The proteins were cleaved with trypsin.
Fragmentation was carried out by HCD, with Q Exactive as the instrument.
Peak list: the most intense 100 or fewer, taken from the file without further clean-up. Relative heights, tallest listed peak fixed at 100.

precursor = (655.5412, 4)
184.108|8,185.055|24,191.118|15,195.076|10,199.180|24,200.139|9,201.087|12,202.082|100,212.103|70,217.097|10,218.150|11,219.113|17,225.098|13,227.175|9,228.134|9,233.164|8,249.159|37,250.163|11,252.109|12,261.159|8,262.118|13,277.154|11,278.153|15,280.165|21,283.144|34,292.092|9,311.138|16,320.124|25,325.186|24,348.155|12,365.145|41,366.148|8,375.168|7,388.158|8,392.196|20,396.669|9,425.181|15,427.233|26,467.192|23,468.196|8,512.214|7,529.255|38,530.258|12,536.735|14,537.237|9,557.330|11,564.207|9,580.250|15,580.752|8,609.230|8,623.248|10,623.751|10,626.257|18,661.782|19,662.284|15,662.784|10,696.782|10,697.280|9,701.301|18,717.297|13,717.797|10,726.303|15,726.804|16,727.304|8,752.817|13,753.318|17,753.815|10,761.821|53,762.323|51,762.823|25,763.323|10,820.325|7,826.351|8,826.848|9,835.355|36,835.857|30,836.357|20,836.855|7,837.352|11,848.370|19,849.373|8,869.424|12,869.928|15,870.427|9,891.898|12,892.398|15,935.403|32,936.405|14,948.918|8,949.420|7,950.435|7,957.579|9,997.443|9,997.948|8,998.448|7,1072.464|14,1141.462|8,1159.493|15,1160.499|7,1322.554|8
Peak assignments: y2 +MK 278.153 | y3 +N 392.196 | y4 +H 529.255 | y6 +GD 701.301 | y7 +F 848.370 | y8 +S 935.403 | y9 +H 1072.464 | y9++ 536.735 | y10 +S 1159.493 | y10++ 580.250 | y11 +Y 1322.554 | y11++ 661.782 | y12++ +E 726.303 | y13++ +A 761.821 | y14++ +F 835.355 | y15++ +L 891.898 | y16++ +N 948.918 | y17++ +P 997.443 | b2 +SN 202.082 | b3 +Y 365.145 | b4 +F 512.214 | b5 +N 626.257 | y3-NH3 375.168 | y12-H2O++ 717.297 | y13-H2O++ 752.817 | y14-H2O++ 826.351 | y14-NH3++ 826.848 | b2-NH3 185.055 | b5-NH3 609.230 | b7-NH3 820.325 | int. NP-CO 184.108 | int. FA-CO 191.118 | int. NL-CO 200.139 | int. AE 201.087 | int. NP 212.103 | int. FA 219.113 | int. SH 225.098 | int. NL 228.134 | int. LF-CO 233.164 | int. HN 252.109 | int. LF 261.159 | int. FN 262.118 | int. YF-CO 283.144 | int. YF 311.138 | int. FGD 320.124 | int. PNL 325.186 | int. FAE 348.155 | int. YSH 388.158 | int. NYF 425.181 | b3 13C 366.148 | y4 13C 530.258 | y9++ 13C 537.237 | y10++ 13C 580.752 | y11++ 13C 662.284 | y11++ 13C2 662.784 | y12-H2O++ 13C 717.797 | y12++ 13C 726.804 | y12++ 13C2 727.304 | y13-H2O++ 13C 753.318 | y13-H2O++ 13C2 753.815 | y13++ 13C 762.323 | y13++ 13C2 762.823 | y13++ 13C3 763.323 | y14++ 13C 835.857 | y14++ 13C2 836.357 | y14++ 13C3 836.855 | y7 13C 849.373 | y15++ 13C 892.398 | y8 13C 936.405 | y16++ 13C 949.420 | y17++ 13C 997.948 | y17++ 13C2 998.448 | y10 13C 1160.499
Possible sequences:
#1 SNYFNPNLFAEYSHSFGDHNMK (secure, 99%)
Mods: none; Theoretical neutral mass: 2618.1285 Da; Intensity explained: 79%; Backbone bonds with an ion: 18 of 21; Observed mass: 2618.136 Da; Residues the ladder does not order: S1-N2, G17-D18, M21-K22